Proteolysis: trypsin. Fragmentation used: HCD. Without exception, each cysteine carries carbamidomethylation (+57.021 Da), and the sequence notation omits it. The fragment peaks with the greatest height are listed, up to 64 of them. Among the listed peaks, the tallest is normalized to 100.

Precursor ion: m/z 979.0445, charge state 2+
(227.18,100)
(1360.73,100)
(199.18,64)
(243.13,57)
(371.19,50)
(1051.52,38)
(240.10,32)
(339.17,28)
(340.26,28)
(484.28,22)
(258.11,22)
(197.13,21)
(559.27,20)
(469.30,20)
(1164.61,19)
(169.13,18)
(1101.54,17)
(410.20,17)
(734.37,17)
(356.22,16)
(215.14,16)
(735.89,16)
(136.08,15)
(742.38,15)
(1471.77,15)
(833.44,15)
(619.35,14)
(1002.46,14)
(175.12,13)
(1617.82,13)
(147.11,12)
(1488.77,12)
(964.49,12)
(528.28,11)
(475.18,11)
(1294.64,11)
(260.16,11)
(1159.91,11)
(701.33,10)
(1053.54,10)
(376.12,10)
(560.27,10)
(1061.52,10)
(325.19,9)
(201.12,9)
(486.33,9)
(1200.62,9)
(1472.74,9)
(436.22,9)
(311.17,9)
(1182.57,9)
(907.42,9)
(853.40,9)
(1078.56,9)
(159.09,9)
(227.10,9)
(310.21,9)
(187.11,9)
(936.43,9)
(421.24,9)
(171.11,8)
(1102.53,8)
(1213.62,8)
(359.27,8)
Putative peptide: LILEQPVLSMVDMEVIK
Est. probability: 99%
Modifications: none; Calculated mass: 1956.0676 Da; Intensity explained: 68%; Bond coverage: 12 of 16; Precursor neutral mass: 1956.074 Da; Order taken from the database: P6-V7, M13-E14, V15-I16
Fragment matches: b2 = 227.18, y12 = 1360.73, a2 = 199.18, internal LE = 243.13, internal LEQ = 371.19, y9 = 1051.52, internal EQ-H2O = 240.10, b3 = 340.26, internal ILEQ = 484.28, internal EQ = 258.11, internal PV = 197.13, b4 = 469.30, y10 = 1164.61, internal PV-CO = 169.13, y6 = 734.37, internal ILE = 356.22, internal LE-CO = 215.14, y13-H2O^2 = 735.89, y13-NH3 = 1471.77, y7 = 833.44, y5 = 619.35, y14 = 1617.82, y1 = 147.11, y13 = 1488.77, y8 = 964.49, internal VDME = 475.18, internal DME = 376.12, internal QPV = 325.19, internal LS = 201.12, internal PVL = 310.21, y3 = 359.27